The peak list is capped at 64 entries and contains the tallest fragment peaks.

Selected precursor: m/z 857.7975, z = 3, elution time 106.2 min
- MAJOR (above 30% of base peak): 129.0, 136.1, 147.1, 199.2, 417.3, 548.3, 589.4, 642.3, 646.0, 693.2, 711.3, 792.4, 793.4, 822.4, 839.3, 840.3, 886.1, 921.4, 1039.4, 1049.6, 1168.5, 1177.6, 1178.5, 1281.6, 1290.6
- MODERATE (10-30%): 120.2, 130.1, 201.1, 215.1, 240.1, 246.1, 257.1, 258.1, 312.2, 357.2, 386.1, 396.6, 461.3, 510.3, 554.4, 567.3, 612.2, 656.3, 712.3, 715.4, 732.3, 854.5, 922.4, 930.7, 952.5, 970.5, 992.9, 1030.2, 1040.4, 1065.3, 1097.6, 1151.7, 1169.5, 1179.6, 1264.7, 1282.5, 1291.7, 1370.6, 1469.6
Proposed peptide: [-17.0265]-QALRQLVEQQILESIQGSGTYVK
Posterior probability: 99%
Formula: C113H187N31O37 | Backbone bonds with an ion: 14 of 22 | Measured neutral mass: 2570.371 Da | Residues whose order the peaks leave open: Q1-V7, G17-S18, T20-Y21
Interpreted peaks: 129.0 is y1-18 | 136.1 is immonium Y | 147.1 is y1 | 246.1 is y2 | 396.6 is b7^2 | 461.3 is b8^2 | 510.3 is y4 | 567.3 is y5 | 589.4 is b10^2 | 646.0 is b11^2 | 711.3 is y7 | 712.3 is y7 iso1 | 792.4 is b7 | 793.4 is b7 iso1 | 822.4 is y8-17 | 839.3 is y8 | 840.3 is y8 iso1 | 921.4 is b8 | 922.4 is b8 iso1 | 952.5 is y9 | 1039.4 is y10 | 1040.4 is y10 iso1 | 1049.6 is b9 | 1168.5 is y11 | 1169.5 is y11 iso1 | 1177.6 is b10 | 1178.5 is b10 iso1 | 1281.6 is y12 | 1282.5 is y12 iso1 | 1290.6 is b11 | 1291.7 is b11 iso1

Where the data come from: Digest: trypsin. The peptide ions were fragmented by HCD; the mass spectrometer was Orbitrap Fusion. The fragment scans are low resolution (about ±0.5 m/z).